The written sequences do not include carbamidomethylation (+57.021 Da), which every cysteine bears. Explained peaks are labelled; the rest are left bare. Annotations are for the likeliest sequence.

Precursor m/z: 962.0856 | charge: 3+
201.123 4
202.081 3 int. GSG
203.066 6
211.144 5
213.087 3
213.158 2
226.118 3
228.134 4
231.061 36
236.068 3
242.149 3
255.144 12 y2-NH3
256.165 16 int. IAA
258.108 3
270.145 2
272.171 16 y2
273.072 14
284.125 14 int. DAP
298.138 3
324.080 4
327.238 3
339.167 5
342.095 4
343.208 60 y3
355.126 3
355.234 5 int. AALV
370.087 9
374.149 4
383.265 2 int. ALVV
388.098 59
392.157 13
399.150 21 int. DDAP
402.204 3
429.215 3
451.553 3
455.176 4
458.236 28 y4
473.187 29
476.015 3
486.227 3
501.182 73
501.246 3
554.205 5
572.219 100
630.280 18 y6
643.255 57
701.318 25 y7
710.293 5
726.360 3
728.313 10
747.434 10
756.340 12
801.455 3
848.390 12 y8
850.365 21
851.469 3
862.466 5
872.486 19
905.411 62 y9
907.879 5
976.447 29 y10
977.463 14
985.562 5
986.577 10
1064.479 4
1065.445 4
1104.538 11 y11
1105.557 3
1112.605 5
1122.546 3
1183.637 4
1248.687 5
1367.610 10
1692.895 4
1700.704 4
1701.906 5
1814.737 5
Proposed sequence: MDDDIAALVVDNGSGM[Oxidation]CKAGFAGDDAPR
How sure: fair
Lower-ranked matches: M[Oxidation]DDDIAALVVDNGSGMCKAGFAGDDAPR (speculative)
The doubt is over which residue is modified.
Protein match: Actin, cytoplasmic 1 (ACTB, P60709) | Organism: Homo sapiens

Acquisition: Material from Homo sapiens was analysed. Sample conditions: material: colon mucosa biopsy; clinical group: rheumatoid arthritis, gastrointestinal healthy; method: label-free LC-MS/MS, Q Exactive Plus, positive DDA. The peptides result from digestion with trypsin. These are HCD spectra.